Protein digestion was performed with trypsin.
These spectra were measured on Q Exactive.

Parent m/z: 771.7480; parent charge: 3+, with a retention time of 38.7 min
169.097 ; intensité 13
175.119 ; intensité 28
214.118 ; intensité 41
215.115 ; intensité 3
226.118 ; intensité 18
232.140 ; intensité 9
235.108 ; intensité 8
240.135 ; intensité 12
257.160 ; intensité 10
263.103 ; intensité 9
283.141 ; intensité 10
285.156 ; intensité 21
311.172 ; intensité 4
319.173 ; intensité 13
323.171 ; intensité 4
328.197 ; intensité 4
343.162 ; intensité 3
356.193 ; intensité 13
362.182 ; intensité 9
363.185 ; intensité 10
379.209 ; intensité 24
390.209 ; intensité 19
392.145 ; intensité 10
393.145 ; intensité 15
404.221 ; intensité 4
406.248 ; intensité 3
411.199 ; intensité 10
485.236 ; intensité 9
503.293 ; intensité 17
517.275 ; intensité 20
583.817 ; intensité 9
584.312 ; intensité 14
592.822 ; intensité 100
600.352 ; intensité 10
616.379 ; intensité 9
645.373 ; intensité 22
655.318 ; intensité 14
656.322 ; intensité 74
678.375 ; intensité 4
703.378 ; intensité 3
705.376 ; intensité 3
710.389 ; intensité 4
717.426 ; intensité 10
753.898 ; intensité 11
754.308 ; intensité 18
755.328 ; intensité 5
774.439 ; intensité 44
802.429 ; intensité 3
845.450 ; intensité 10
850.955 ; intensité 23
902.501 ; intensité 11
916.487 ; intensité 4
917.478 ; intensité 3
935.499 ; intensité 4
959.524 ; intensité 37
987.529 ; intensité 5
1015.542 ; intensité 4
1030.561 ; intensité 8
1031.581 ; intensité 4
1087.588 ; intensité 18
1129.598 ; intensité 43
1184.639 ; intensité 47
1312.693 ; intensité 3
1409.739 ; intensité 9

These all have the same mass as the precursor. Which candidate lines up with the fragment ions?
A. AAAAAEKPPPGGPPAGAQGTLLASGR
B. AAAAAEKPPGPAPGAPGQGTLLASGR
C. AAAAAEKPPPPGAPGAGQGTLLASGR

C; AAAAAEKPPPPGAPGAGQGTLLASGR.

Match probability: 0.99
Matched peaks: 169.097 = int. AP, 175.119 = y1, 214.118 = b3, 215.115 = y2-NH3, 226.118 = int. PGA, 232.140 = y2, 257.160 = a4, 283.141 = int. GAPG, 285.156 = b4, 319.173 = y3, 323.171 = int. PPGA, 328.197 = a5, 343.162 = int. AAAE, 356.193 = b5, 379.209 = y8-NH3 2+, 390.209 = y4, 404.221 = b9 2+, 411.199 = int. PGAGQ, 485.236 = b6, 503.293 = y5, 517.275 = int. PPPPGA, 583.817 = y13-H2O 2+, 584.312 = y13-NH3 2+, 592.822 = y13 2+, 616.379 = y6, 705.376 = y16 2+, 710.389 = b8, 717.426 = y7, 753.898 = y17 2+, 774.439 = y8, 802.429 = y18 2+, 850.955 = y19 2+, 902.501 = y9, 959.524 = y10, 1030.561 = y11, 1087.588 = y12, 1129.598 = b13, 1184.639 = y13, 1312.693 = y15, 1409.739 = y16